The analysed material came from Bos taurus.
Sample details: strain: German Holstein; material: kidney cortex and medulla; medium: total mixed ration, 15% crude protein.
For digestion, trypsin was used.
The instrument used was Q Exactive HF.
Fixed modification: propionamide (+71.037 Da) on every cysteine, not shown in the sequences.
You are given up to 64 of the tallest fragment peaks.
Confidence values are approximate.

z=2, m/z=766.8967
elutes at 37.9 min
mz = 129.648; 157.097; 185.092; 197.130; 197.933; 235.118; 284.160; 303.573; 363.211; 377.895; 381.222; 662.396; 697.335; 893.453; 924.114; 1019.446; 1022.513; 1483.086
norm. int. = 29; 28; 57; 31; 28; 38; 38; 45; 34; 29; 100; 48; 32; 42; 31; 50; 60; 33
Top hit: SPVAGVEGCPALPHK
Posterior probability: 90%
Not ruled out: nothing close
Elemental formula: C67H109N19O20S; Theoretical neutral mass: 1531.7817 Da; Mass error: -1.9 ppm; Cleavages seen: 6 of 14; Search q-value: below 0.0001; Source protein: Alpha-aminoadipic semialdehyde synthase, mitochondrial (AASS, A8E657); Measured neutral mass: 1531.779 Da; Order not fixed by the main ion series: S1-P2, A4-V6, G8-C9, P10-L12, P13-K15
Fragment ions: 381.222: y3+ | 1022.513: y9+ | 185.092: b2+ | 662.396: y6+ | 893.453: y8+ | 235.118: PH internal | 284.160: b3+ | 363.211: y3-H2O+ | 197.130: PV internal | 157.097: a2+